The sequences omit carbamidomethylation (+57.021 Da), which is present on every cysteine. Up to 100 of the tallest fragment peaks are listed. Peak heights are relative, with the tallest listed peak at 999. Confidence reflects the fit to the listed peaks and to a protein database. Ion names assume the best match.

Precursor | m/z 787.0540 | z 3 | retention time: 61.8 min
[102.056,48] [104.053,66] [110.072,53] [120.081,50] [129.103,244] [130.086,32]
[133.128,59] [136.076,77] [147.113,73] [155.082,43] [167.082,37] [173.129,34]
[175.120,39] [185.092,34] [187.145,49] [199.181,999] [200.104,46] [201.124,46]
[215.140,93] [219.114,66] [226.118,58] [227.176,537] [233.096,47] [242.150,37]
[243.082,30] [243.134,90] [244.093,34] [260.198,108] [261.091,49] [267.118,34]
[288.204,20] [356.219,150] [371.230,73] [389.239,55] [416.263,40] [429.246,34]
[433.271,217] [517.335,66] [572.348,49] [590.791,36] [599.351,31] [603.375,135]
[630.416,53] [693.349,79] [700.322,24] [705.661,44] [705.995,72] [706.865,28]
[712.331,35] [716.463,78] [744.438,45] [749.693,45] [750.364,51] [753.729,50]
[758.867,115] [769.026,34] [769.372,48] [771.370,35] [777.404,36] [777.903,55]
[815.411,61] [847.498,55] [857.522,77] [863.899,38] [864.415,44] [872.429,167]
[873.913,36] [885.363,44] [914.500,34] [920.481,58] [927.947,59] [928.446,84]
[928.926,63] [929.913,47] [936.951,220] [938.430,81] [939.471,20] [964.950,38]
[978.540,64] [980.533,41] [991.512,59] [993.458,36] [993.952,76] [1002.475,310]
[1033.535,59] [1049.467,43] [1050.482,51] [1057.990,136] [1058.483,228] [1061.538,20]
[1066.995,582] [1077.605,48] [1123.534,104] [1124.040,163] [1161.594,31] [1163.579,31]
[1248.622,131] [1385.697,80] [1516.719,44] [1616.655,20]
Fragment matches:
147.11 y1+
260.20 y2+
389.24 y3+
517.34 y4+
630.42 y5+
1033.54 y8+
1161.59 y9+
1248.62 y10+
1385.70 y11+
693.35 y11++
1516.72 y12+
758.87 y12++
815.41 y13++
872.43 y14++
936.95 y15++
1002.48 y16++
1067.00 y17++
1123.53 y18++
227.18 b2+
356.22 b3+
1050.48 b17++
129.10 y1-H2O+
130.09 y1-NH3+
371.23 y3-H2O+
927.95 y15-H2O++
928.45 y15-NH3++
993.46 y16-H2O++
993.95 y16-NH3++
1057.99 y17-H2O++
1058.48 y17-NH3++
712.33 b6-H2O+
199.18 a2+
215.14 int(LE-CO)
233.10 int(EM-CO)
243.08 int(EM-H2O)
243.13 int(LE)
244.09 int(EN)
261.09 int(EM)
102.06 immonium E
104.05 immonium M
110.07 immonium H
1124.04 y18++ iso1
Possible identities: {"LLEMENIMHSQNCEIKELK": "almost certain"}
Error: +0.8 ppm
Backbone bonds with an ion: 16 of 18
Residues the ladder does not order: N12-E14

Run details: The specimen is from Homo sapiens. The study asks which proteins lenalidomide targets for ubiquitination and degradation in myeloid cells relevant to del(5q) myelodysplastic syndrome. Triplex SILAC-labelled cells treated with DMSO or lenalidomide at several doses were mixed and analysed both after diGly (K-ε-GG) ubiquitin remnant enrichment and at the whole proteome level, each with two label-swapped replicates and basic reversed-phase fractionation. Experimental condition: extract: whole proteome; method: triplex SILAC (light/medium/heavy), basic reversed-phase fractionation, Q Exactive; silac mix: light DMSO, medium lenalidomide 1 uM, heavy lenalidomide 10 uM; fraction: 10. Digestion enzyme: trypsin. Peptide fragmentation: HCD.